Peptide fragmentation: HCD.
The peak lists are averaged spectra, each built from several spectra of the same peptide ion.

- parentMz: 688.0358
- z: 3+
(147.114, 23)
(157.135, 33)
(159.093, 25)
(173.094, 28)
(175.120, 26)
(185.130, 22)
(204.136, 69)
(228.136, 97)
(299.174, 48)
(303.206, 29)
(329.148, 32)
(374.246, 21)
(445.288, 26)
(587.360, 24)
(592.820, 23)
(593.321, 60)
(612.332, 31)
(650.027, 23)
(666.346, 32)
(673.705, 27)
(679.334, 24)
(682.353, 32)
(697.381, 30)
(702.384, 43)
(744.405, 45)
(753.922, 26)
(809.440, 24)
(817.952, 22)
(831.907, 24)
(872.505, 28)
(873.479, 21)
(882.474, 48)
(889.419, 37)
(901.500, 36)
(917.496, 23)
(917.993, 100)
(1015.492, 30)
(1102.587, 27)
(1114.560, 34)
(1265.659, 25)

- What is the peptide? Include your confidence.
  #1 (carb)-AIAEQLKYTGNKDAAAAVGK	very high, 99%

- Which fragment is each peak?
  147.11: y1; 157.14: IA-CO internal; 185.13: IA internal; 204.14: y2; 228.14: b2; 299.17: b3; 303.21: y3; 329.15: AEQ internal; 374.25: y4; 587.36: y7; 612.33: y18+++; 650.03: y19+++; 697.38: y14++; 702.38: y8; 753.92: y15++; 817.95: y16++; 882.47: y17++; 917.99: y18++; 1102.59: y12; 1265.66: y13